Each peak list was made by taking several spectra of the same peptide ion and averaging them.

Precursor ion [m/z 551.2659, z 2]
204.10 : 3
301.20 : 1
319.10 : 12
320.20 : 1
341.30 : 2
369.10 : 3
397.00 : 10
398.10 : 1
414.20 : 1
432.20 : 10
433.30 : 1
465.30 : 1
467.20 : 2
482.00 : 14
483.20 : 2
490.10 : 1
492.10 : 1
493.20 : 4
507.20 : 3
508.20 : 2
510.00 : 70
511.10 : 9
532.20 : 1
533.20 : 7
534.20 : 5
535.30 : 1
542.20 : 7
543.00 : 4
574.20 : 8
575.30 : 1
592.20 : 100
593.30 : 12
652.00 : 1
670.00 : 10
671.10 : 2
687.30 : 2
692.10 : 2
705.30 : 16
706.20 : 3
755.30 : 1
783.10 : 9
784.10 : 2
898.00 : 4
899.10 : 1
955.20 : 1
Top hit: Q(-17.03)GDLIC(+57.02)LDGK
Match confidence: 0.99
Formula: C46H76N12O17S; Matched intensity: 83%; Cleavages seen: 5 of 9; Taxon: Escherichia coli
Peak identities: y2 (204.10), y3 (319.10), a4 (369.10), b4 (397.00), b4 13C (398.10), y4 (432.20), y4 13C (433.30), b5-17 (493.20), b5 (510.00), b5 13C (511.10), p-18(2+) (542.20), y5-18 (574.20), y5-18 13C (575.30), y5 (592.20), y5 13C (593.30), b6 (670.00), b6 13C (671.10), y6 (705.30), y6 13C (706.20), b7 (783.10), b7 13C (784.10)

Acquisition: Sample source (organism): Escherichia coli. The technique used to fragment the peptides was CID. Fragment tolerance: 0.5 m/z.